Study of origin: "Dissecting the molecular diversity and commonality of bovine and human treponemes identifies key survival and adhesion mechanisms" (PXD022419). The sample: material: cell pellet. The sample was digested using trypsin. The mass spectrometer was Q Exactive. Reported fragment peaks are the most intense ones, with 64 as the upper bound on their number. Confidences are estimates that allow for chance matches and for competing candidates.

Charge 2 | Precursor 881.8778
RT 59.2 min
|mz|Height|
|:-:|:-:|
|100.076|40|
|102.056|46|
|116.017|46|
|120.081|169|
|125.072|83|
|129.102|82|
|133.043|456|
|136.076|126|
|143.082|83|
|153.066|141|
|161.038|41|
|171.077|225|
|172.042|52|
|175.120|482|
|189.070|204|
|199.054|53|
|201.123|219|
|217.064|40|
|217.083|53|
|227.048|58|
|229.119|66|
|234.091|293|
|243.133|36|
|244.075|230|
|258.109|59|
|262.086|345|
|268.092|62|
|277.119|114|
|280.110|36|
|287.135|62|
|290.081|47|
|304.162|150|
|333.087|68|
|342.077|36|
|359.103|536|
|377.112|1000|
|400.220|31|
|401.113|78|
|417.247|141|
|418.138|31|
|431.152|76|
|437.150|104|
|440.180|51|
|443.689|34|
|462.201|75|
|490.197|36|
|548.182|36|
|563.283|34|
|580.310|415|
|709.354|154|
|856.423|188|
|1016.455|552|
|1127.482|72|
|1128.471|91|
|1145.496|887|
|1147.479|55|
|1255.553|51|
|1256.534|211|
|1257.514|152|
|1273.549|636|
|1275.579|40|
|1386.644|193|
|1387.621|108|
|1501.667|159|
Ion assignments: y1 = 175.120 | y2 = 304.162 | y3 = 417.247 | y4 = 580.310 | y5 = 709.354 | y6 = 856.423 | y7 = 1016.455 | y8 = 1145.496 | y9 = 1273.549 | y10 = 1386.644 | y11 = 1501.667 | b2 = 262.086 | b3 = 377.112 | b4 = 490.197 | y2-NH3 = 287.135 | y3-NH3 = 400.220 | y4-NH3 = 563.283 | y8-H2O = 1127.482 | y8-NH3 = 1128.471 | y9-H2O = 1255.553 | y9-NH3 = 1256.534 | b2-H2O = 244.075 | b3-H2O = 359.103 | a1 = 133.043 | a2 = 234.091 | a4 = 462.201 | int DL-CO = 201.123 | int TD = 217.083 | int DL = 229.119 | int LE = 243.133 | int QE = 258.109 | int FE = 277.119 | int EC(cam) = 290.081 | int QEC(cam) = 418.138 | int EC(cam)F = 437.150 | int FEY = 440.180 | imm(E) = 102.056 | imm(F) = 120.081 | imm(Y) = 136.076
Likeliest peptide: C(cam)TDLQEC(cam)FEYLER
How sure: 99%
Elemental formula: C74H111N19O27S2 | Monoisotopic mass: 1761.7338 Da | Precursor error: +4.1 ppm | Intensity explained: 82% | Backbone bonds with an ion: 11 of 12 | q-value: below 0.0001 | Precursor neutral mass: 1761.741 Da | Residues the ladder does not order: C1-T2